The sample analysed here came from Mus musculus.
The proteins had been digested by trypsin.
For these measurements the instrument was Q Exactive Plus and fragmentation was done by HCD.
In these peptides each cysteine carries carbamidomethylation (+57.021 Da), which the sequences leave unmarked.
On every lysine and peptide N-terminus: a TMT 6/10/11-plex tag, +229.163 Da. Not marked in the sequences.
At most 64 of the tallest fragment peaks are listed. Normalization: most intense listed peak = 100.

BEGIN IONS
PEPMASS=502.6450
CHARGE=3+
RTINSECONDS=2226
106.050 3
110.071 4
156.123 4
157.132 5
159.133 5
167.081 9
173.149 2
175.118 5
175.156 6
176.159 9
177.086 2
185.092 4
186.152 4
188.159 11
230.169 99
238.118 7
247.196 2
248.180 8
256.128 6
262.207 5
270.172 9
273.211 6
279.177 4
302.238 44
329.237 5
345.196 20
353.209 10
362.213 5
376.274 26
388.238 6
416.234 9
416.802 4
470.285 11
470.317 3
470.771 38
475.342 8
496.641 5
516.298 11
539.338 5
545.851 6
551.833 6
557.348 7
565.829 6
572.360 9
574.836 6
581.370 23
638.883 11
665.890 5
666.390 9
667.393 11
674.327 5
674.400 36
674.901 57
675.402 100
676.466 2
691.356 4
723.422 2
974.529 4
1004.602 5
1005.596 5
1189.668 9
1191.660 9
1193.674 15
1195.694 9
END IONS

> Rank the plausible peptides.
DASGNKVK [99%]

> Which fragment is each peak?
whole tag	230.169
b1	345.196
y1	376.274
a2	388.238
b2	416.234
y3++	416.802
y2	475.342
precursor-H2O+++	496.641
b6++	516.298
y6++	545.851
b7++	565.829
y7-H2O++	572.360
y7++	581.370
b5	674.327

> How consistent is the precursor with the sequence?
Compared with the calculated m/z (502.6467), the error amounts to -3.3 ppm.

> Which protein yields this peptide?
Phosphoglycerate kinase 1 (Pgk1, P09411), residues 134 to 141.

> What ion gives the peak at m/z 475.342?
m/z 475.342 is identified as y2, representing the last 2 residues (VK), charge 1+.

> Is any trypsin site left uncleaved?
1: after K6.